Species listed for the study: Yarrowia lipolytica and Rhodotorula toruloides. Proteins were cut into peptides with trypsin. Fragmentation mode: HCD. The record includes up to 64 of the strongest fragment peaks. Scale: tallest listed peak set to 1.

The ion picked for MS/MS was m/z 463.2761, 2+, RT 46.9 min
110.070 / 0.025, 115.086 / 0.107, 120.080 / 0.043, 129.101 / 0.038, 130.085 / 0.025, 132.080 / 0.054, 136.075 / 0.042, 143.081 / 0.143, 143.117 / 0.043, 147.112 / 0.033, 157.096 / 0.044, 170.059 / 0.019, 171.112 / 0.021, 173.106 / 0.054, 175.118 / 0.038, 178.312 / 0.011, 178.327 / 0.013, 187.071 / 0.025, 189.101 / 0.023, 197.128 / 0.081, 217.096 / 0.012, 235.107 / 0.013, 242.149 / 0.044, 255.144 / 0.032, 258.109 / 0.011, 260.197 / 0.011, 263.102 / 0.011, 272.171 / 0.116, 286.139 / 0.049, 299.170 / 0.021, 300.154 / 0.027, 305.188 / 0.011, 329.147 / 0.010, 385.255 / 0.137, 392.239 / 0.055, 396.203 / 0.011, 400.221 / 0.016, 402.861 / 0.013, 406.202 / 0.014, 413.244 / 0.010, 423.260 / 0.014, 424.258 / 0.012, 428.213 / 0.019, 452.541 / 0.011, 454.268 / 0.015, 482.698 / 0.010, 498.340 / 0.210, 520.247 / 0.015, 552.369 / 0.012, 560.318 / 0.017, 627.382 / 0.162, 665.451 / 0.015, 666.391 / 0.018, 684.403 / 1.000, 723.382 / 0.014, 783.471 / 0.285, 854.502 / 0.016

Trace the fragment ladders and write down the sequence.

Precursor m/z = 463.2761, charge = 2+, neutral mass = 924.538 Da.

Take water plus a proton (19.018) as the start and read the y series from the C-terminus:
y1 175.118: +156.100 = R
y2 272.171: +97.053 = P
y3 385.255: +113.084 = L/I
y4 498.340: +113.085 = L/I
y5 627.382: +129.042 = E
y6 684.403: +57.021 = G
y7 783.471: +99.068 = V
y8 854.502: +71.031 = A
How far from the last y ion to MH+? 71.04 = A

Beginning at a proton (1.007), read the b ions from the N-terminus:
b2 143.081: +142.074 = perhaps A + A
b3 242.149: +99.068 = V
b4 299.170: +57.021 = G
b5 428.213: +129.043 = E

The matching peptide is AAVGEILPR; 924.539 Da is its calculated mass. The mass differences alone cannot distinguish L from I.

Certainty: 99%
Labelled peaks:
a2+	115.086
VG-CO internal	129.101
b2+	143.081
AV-CO internal	143.117
VG internal	157.096
AV internal	171.112
y1+	175.118
GE internal	187.071
b3+	242.149
y2-NH3+	255.144
y2+	272.171
VGE internal	286.139
b4+	299.170
GEI internal	300.154
y5-H2O++	305.188
y3+	385.255
y7++	392.239
a5+	400.221
b5+	428.213
p-H2O++	454.268
y4+	498.340
y5+	627.382
y6-H2O+	666.391
y6+	684.403
y7+	783.471
y8+	854.502